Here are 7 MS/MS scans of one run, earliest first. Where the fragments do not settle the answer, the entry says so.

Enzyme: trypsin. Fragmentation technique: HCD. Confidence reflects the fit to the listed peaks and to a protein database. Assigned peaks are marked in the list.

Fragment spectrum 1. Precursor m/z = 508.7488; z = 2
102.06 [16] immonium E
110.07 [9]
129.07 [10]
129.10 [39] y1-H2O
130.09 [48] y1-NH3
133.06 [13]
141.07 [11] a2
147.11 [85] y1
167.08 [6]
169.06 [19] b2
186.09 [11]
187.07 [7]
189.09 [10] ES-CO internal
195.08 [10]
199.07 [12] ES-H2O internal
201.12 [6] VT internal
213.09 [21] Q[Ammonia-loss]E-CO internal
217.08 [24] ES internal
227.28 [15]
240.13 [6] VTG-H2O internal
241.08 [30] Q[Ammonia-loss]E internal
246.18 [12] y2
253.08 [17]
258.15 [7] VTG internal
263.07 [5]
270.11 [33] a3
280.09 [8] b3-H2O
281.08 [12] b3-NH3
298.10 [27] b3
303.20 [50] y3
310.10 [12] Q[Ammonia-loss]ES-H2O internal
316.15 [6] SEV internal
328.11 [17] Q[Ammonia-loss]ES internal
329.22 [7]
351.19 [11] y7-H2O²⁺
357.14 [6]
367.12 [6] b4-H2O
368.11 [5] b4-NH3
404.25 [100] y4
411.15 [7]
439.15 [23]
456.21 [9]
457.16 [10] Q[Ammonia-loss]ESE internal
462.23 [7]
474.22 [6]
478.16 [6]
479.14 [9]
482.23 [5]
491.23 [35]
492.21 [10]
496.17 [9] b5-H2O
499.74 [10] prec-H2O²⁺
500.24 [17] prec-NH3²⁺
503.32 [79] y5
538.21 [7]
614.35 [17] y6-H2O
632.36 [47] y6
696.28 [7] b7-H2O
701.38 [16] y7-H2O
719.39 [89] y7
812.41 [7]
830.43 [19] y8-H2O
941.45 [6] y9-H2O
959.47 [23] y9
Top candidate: GQ[Ammonia-loss]ESEVTGVK
Est. probability: 0.70

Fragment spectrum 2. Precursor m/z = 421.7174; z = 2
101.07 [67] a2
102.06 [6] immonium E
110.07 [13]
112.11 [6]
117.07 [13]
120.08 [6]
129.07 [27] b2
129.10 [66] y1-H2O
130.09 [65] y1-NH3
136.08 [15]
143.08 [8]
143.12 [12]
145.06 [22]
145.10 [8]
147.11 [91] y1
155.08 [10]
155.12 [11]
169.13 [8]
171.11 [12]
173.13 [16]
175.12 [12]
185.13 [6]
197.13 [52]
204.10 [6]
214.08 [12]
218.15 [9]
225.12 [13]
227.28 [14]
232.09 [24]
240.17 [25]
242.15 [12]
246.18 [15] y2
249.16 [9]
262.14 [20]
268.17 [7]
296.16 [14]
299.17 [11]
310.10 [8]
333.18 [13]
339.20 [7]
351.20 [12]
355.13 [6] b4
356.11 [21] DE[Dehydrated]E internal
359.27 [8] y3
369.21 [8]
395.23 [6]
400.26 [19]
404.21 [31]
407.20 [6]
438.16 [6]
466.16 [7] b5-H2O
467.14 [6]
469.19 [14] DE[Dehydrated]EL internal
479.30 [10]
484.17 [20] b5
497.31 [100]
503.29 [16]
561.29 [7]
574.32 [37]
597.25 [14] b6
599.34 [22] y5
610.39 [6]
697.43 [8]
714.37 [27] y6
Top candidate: GADE[Dehydrated]ELVK
Est. probability: 0.40
Other possibilities: GADEE[Dehydrated]LVK, 0.25; GAD[Dehydrated]EELVK, 0.25
Localization is not certain.

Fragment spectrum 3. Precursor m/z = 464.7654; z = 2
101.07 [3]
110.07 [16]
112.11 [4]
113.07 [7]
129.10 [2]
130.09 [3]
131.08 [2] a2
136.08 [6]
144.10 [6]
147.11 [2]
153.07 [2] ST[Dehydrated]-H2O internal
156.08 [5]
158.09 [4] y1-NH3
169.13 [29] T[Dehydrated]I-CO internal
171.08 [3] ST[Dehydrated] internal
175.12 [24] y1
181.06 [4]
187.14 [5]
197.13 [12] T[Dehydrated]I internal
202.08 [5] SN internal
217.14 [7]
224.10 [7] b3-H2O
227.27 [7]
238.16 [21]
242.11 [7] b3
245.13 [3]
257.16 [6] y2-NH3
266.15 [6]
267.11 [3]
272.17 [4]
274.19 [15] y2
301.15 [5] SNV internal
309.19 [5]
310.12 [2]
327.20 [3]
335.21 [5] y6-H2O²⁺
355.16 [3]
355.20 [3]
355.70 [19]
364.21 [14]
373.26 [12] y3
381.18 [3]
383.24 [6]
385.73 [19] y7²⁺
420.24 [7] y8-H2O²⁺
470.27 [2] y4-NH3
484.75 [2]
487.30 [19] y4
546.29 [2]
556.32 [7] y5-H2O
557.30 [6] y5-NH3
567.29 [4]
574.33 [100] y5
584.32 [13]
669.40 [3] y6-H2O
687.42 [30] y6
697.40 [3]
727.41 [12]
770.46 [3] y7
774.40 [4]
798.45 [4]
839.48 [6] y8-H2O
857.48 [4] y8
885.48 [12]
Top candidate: AST[Dehydrated]ISNVVR
Est. probability: 0.80
Other possibilities: AS[Dehydrated]TISNVVR, 0.10
Localization is not certain.

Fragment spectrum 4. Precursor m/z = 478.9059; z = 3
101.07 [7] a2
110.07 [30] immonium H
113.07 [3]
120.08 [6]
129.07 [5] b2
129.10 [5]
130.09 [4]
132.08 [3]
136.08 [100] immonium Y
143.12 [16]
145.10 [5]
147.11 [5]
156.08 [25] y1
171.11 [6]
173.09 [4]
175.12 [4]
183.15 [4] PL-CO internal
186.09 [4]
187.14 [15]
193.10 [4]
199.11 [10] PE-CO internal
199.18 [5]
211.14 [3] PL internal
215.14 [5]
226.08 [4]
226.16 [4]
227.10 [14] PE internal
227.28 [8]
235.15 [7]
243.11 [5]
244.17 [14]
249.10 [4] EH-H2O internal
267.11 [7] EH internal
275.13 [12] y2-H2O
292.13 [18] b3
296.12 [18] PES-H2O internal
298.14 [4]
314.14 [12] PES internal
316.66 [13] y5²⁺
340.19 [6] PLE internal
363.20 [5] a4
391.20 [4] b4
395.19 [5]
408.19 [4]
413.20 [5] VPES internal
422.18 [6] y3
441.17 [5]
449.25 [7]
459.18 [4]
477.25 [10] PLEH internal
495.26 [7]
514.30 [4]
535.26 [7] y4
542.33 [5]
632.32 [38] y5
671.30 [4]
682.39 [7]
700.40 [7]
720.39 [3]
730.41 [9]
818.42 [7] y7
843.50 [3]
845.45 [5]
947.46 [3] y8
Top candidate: AGYVPESVPLEHH
Est. probability: 0.99

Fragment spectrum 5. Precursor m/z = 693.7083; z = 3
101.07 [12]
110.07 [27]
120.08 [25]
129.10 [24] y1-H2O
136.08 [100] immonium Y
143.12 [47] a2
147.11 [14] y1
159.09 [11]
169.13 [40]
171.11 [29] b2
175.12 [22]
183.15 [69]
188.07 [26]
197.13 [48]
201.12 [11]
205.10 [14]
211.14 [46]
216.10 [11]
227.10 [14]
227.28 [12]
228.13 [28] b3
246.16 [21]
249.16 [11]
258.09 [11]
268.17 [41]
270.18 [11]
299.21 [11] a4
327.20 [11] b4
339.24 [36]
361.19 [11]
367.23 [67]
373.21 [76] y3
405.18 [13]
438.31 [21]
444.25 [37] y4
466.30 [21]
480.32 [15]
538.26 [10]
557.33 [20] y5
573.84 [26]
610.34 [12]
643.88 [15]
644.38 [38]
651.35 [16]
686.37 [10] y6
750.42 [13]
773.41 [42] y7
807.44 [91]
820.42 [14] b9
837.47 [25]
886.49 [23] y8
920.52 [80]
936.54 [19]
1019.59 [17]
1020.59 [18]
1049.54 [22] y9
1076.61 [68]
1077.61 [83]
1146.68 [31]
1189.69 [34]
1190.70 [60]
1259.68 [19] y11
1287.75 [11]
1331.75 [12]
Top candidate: AVGVASYTAPLYLSEIAPEK
Est. probability: 0.99

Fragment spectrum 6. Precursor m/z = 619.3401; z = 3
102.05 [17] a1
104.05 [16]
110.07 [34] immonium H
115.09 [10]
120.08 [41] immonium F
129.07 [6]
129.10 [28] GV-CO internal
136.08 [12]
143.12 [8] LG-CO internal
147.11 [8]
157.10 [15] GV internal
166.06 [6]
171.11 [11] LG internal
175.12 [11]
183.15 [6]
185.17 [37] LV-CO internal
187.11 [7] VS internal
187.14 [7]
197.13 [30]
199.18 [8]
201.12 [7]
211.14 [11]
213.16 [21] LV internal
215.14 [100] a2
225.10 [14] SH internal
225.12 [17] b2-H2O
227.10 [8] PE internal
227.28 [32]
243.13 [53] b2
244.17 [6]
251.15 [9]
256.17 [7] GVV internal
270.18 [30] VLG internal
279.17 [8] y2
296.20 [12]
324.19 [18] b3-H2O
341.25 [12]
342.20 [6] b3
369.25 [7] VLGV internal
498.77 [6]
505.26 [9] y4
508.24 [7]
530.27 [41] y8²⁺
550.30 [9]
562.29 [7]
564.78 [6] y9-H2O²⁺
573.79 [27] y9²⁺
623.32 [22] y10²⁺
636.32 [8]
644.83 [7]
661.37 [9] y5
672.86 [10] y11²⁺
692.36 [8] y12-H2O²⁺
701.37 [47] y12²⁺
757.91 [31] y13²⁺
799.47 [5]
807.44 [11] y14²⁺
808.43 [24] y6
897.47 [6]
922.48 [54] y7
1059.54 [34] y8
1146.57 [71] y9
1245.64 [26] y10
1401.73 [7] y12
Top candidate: ELVLGVVSHNFRPEFI
Est. probability: 0.99

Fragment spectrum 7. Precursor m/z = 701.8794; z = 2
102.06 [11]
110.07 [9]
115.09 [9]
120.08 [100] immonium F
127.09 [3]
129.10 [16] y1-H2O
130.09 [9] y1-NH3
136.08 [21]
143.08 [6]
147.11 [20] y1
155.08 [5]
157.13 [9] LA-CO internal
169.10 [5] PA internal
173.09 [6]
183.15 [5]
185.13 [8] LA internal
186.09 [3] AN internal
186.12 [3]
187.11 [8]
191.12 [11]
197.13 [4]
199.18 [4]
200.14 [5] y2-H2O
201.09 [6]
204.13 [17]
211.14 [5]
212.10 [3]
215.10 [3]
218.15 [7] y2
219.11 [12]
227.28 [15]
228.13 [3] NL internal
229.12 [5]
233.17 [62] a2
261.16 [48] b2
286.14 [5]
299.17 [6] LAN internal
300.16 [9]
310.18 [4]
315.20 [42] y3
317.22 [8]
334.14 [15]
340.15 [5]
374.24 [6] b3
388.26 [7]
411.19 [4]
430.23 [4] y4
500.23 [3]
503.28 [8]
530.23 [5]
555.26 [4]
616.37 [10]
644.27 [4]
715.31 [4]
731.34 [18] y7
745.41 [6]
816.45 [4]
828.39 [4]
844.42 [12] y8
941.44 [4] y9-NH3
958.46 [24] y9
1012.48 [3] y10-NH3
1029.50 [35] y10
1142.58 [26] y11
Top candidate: FLLANLN[Ammonia-loss]GFDPAK
Est. probability: 0.35